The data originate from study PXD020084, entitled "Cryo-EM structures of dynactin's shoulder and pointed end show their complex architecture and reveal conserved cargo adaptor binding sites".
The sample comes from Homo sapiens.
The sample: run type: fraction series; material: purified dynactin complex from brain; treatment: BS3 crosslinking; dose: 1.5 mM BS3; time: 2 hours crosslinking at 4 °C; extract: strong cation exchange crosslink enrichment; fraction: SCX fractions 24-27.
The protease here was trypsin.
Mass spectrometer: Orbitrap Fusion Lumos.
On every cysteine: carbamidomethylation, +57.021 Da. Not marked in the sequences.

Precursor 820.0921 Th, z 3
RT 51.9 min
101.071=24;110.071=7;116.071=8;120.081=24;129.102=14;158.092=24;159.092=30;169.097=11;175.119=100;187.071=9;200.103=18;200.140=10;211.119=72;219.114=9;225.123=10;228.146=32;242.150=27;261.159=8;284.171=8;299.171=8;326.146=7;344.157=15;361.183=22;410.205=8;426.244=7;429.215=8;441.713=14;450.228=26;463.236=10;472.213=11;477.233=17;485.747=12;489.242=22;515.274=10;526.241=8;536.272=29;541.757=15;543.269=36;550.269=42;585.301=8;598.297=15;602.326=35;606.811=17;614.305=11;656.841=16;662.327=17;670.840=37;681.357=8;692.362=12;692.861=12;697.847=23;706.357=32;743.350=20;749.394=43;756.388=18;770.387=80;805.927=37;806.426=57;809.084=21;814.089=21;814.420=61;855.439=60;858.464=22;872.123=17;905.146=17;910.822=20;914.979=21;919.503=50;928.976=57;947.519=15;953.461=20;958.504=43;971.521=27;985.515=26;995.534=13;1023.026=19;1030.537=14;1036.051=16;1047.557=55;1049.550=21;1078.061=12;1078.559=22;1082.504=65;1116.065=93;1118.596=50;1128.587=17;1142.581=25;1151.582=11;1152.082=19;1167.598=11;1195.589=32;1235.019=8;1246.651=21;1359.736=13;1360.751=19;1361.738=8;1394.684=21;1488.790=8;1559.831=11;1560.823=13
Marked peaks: y1 +R 175.119 | y3 +GE 361.183 | y4 +Q 489.242 | y5 +L 602.326 | y6 +F 749.394 | y8 +VA 919.503 | y9 +Q 1047.557 | y10 +A 1118.596 | y11 +Q 1246.651 | y12 +L 1359.736 | y13 +E 1488.790 | y14 +A 1559.831 | y15(2+) +R 858.464 | y17(2+) +AE 958.504 | y18(2+) +E 1023.026 | y19(2+) +W 1116.065 | b2 +AR 228.146 | b4 +WE 543.269 | b5 +A 614.305 | b6 +E 743.350 | b7(2+) +R 450.228 | b8(2+) +A 485.747 | b9(2+) +E 550.269 | b10(2+) +L 606.811 | b11(2+) +Q 670.840 | b12(2+) +A 706.357 | b13(2+) +Q 770.387 | b15(2+) +VA 855.439 | b16(2+) +F 928.976 | b17(2+) +L 985.515 | b18(2+) +Q 1049.550 | b19(2+) +G 1078.061 | b20(2+) +E 1142.581 | y1-NH3 158.092 | y3-NH3 344.157 | y4-NH3 472.213 | y5-NH3 585.301 | y9-NH3 1030.537 | y9-H2O(2+) 515.274 | b2-NH3 211.119 | b4-NH3 526.241 | b7-NH3(2+) 441.713 | b8-NH3 953.461 | b8-NH3(2+) 477.233 | b9-NH3 1082.504 | b9-NH3(2+) 541.757 | b10-NH3 1195.589 | b10-NH3(2+) 598.297 | b11-NH3(2+) 662.327 | b12-NH3 1394.684 | b12-NH3(2+) 697.847 | parent-H2O(3+) 814.089 | parent-NH3(3+) 814.420 | GE internal 187.071 | QA internal 200.103 | AF internal 219.114 | LQ internal 242.150 | FL internal 261.159 | AQV internal 299.171 | imm. Q 101.071 | imm. F 120.081 | imm. W 159.092 | b19(2+) isotope 1078.559 | y12 isotope 1360.751 | y14 isotope 1560.823
ID: ARWEAERAELQAQVAFLQGER
How sure: confident
PTMs: none
Calculated monoisotopic mass: 2457.2513 Da
Explained intensity: 78%
Cleavages seen: 18 of 20
Organism: Homo sapiens
Neutral mass: 2457.254 Da